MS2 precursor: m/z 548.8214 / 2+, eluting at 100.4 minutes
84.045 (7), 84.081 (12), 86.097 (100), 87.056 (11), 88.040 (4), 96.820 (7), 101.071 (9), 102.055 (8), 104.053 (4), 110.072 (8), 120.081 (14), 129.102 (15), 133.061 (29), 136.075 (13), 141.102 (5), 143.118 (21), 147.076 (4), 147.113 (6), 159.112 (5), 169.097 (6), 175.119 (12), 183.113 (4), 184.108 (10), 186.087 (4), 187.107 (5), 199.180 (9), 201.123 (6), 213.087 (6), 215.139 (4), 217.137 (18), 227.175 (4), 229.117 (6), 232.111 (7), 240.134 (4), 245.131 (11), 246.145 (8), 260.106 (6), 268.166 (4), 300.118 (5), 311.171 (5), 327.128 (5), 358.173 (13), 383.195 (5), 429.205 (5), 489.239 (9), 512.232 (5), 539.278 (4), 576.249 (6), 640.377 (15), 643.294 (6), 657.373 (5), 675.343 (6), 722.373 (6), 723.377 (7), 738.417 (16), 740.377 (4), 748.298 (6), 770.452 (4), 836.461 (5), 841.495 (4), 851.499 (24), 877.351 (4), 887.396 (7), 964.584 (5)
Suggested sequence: KALPDGGVIIN (confidence 50%)
Precursor neutral mass: 1095.628 Da
Assigned peaks:
84.045 (7) n/a, 84.081 (12) K-17 immonium, 86.097 (100) L/I immonium, 87.056 (11) N immonium, 88.040 (4) D immonium, 96.820 (7) n/a, 101.071 (9) n/a, 102.055 (8) n/a, 104.053 (4) n/a, 110.072 (8) n/a, 120.081 (14) n/a, 129.102 (15) n/a, 133.061 (29) y1, 136.075 (13) n/a, 141.102 (5) n/a, 143.118 (21) n/a, 147.076 (4) n/a, 147.113 (6) n/a, 159.112 (5) n/a, 169.097 (6) n/a, 175.119 (12) n/a, 183.113 (4) b2-17, 184.108 (10) n/a, 186.087 (4) n/a, 187.107 (5) n/a, 199.180 (9) n/a, 201.123 (6) n/a, 213.087 (6) n/a, 215.139 (4) n/a, 217.137 (18) n/a, 227.175 (4) n/a, 229.117 (6) y2-17, 232.111 (7) n/a, 240.134 (4) n/a, 245.131 (11) n/a, 246.145 (8) y2, 260.106 (6) n/a, 268.166 (4) n/a, 300.118 (5) n/a, 311.171 (5) b7-18(2+), 327.128 (5) int PDGG, 358.173 (13) n/a, 383.195 (5) int LPDG, 429.205 (5) n/a, 489.239 (9) n/a, 512.232 (5) n/a, 539.278 (4) n/a, 576.249 (6) n/a, 640.377 (15) n/a, 643.294 (6) n/a, 657.373 (5) n/a, 675.343 (6) n/a, 722.373 (6) n/a, 723.377 (7) n/a, 738.417 (16) b8, 740.377 (4) n/a, 748.298 (6) n/a, 770.452 (4) n/a, 836.461 (5) n/a, 841.495 (4) n/a, 851.499 (24) b9, 877.351 (4) n/a, 887.396 (7) n/a, 964.584 (5) b10

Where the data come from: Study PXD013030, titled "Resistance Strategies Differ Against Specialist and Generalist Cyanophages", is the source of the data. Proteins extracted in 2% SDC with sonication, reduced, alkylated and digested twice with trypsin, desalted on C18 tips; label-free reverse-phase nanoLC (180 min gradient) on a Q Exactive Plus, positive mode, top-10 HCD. The sample: organism: Synechococcus; treatment: cyanophage infection. The protease used was trypsin. Frag. method: HCD.